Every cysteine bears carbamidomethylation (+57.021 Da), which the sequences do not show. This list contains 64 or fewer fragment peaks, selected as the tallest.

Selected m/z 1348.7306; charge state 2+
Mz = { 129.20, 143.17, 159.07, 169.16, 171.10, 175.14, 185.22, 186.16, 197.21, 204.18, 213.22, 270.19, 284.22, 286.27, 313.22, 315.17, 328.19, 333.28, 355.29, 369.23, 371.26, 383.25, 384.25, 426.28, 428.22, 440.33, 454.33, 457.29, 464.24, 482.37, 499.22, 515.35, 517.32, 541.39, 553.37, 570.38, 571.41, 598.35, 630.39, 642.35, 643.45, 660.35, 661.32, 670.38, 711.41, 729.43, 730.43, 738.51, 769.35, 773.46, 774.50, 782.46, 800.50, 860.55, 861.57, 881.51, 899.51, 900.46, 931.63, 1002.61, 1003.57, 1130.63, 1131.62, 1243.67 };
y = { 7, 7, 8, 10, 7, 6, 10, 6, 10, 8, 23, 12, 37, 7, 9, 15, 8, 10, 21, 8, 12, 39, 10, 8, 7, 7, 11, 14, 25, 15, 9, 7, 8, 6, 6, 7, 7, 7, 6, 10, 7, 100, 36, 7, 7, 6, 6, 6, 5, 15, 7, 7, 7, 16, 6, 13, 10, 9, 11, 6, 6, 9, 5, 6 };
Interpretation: LVAVVSDGSAVLGLGDIGAAASLPVMEGK (near certain, 99%)
Mods: none | Molecular formula: C118H202N30O39S | Theoretical neutral mass: 2695.4466 Da | Mass error: +0.0 ppm | Observed mass: 2695.447 Da
Matched peaks:
129.20 y1-18
185.22 a2
204.18 y2
213.22 b2
284.22 b3
315.17 y3-18
333.28 y3
355.29 a4
383.25 b4
384.25 b4 M+1
454.33 a5
464.24 y4
482.37 b5
541.39 a6
642.35 y6-18
660.35 y6
661.32 y6 M+1
773.46 y7
774.50 y7 M+1
800.50 a9
860.55 y8
861.57 y8 M+1
881.51 b10-18
899.51 b10
931.63 y9
1002.61 y10
1130.63 y12
1131.62 y12 M+1
1243.67 y13

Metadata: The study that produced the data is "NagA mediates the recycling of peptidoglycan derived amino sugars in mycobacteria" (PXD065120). The biological source of the sample is Mycolicibacterium smegmatis. Conditions of this sample: material: whole cells; medium: Middlebrook 7H9; time: mid-exponential phase (OD600 0.8); genotype: wild type. The sample was digested using trypsin. The mass spectrometer used for acquisition was Orbitrap Fusion. Low-resolution MS/MS; allow 0.5 m/z on fragment masses.